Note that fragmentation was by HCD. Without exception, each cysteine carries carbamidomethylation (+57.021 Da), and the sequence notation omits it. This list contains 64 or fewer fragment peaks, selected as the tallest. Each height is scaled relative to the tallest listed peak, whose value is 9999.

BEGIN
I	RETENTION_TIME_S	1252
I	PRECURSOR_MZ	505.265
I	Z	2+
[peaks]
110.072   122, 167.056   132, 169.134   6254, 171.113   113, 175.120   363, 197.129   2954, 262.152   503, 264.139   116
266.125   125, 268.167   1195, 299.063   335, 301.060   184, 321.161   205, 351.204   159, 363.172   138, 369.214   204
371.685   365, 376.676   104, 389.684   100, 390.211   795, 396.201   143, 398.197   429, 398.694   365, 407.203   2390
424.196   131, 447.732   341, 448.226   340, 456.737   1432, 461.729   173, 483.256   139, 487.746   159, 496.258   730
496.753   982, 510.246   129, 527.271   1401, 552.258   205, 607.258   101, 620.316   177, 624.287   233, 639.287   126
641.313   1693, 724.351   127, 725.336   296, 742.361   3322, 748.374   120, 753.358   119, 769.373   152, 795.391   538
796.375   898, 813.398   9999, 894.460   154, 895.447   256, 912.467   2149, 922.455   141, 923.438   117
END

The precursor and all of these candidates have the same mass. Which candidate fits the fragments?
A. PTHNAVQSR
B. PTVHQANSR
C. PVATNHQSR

Option C.

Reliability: very strong
Ions assigned: 110.072 is Imm-H; 169.134 is a2; 171.113 is int(VA); 175.120 is y1; 197.129 is b2; 262.152 is y2; 264.139 is y4++; 266.125 is int(HQ); 268.167 is b3; 321.161 is y5++; 351.204 is b4-H2O; 363.172 is y6-NH3++; 369.214 is b4; 371.685 is y6++; 390.211 is y3; 398.197 is y7-H2O++; 398.694 is y7-NH3++; 407.203 is y7++; 424.196 is int(ATNH); 447.732 is y8-H2O++; 448.226 is y8-NH3++; 456.737 is y8++; 483.256 is b5; 496.258 is p-H2O++; 496.753 is p-NH3++; 510.246 is y4-NH3; 527.271 is y4; 620.316 is b6; 624.287 is y5-NH3; 641.313 is y5; 724.351 is y6-H2O; 725.336 is y6-NH3; 742.361 is y6; 748.374 is b7; 795.391 is y7-H2O; 796.375 is y7-NH3; 813.398 is y7; 894.460 is y8-H2O; 895.447 is y8-NH3; 912.467 is y8